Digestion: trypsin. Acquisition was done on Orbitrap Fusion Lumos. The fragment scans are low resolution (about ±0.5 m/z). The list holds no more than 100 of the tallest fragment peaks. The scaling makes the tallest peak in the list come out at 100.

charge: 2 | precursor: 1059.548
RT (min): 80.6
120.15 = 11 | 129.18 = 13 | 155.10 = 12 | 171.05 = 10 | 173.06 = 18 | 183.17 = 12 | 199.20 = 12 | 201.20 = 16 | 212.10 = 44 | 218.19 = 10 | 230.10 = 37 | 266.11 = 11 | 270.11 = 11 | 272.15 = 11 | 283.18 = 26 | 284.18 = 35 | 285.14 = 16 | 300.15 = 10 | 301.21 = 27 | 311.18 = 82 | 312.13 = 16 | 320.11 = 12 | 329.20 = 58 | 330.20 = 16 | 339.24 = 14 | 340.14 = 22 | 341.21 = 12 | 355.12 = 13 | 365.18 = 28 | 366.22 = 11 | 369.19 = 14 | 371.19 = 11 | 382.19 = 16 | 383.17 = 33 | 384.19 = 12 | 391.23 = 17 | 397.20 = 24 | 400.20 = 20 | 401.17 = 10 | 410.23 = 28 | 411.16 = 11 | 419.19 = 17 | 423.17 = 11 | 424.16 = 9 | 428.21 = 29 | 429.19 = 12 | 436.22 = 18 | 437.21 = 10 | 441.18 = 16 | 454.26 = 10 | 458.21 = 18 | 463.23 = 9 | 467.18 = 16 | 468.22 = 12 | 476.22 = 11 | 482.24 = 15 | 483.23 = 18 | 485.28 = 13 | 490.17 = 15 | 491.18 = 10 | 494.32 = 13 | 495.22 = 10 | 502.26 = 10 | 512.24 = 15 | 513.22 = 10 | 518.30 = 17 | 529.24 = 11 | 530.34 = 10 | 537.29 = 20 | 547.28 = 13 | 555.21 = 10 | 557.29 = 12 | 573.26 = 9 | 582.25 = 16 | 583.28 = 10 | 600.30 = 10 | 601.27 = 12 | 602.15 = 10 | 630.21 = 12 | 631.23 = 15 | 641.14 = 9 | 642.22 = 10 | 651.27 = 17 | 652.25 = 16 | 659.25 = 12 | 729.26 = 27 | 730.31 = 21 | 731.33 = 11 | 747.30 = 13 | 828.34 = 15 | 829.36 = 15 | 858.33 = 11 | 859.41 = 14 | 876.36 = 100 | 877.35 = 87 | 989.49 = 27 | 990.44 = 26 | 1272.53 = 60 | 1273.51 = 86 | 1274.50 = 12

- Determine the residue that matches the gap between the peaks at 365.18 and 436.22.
  The distance between the peaks is 71.04, which fits the residue mass of alanine (A), 71.04.

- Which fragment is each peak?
  218.19  y2+
365.18  y3+
436.22  y4+
537.29  y5+
651.27  y6+
876.36  y9+
989.49  y10+
1272.53  y13+
230.10  b3+
329.20  b4+
428.21  b5+
747.30  b8+
419.19  y4-NH3+
859.41  y9-NH3+
212.10  b3-H2O+
311.18  b4-H2O+
410.23  b5-H2O+
557.29  b6-H2O+
729.26  b8-H2O+
828.34  b9-H2O+
301.21  a4+
400.20  a5+
547.28  a6+
120.15  imm. F
411.16  b5-H2O+ M+1

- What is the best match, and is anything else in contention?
  GATVVFDGVPADLPGANTAFAK (prob. 0.99)

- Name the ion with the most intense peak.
  The signal at m/z 876.36 is annotated y9+: the last 9 residues (PGANTAFAK), charge 1+.

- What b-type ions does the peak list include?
  b3, b4, b5 and b8.